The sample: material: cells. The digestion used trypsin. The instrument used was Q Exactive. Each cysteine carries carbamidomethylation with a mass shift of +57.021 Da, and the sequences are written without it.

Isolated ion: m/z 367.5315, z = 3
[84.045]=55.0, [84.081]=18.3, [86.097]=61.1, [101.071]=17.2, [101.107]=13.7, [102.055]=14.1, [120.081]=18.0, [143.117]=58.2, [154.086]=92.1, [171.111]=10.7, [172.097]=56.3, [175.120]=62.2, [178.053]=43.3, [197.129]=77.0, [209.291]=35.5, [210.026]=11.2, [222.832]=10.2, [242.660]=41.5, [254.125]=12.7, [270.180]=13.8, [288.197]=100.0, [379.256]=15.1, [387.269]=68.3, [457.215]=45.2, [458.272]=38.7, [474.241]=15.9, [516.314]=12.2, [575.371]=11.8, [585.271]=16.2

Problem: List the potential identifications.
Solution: NRADQEVLR, probability 0.99

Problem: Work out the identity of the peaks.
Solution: 288.197 [y2], 387.269 [y3], 175.120 [y1], 86.097 [Imm-L/I], 84.045 [Imm-E-H2O], 457.215 [b4], 101.071 [Imm-Q], 585.271 [b5], 102.055 [Imm-E], 254.125 [b2-NH3], 516.314 [y4]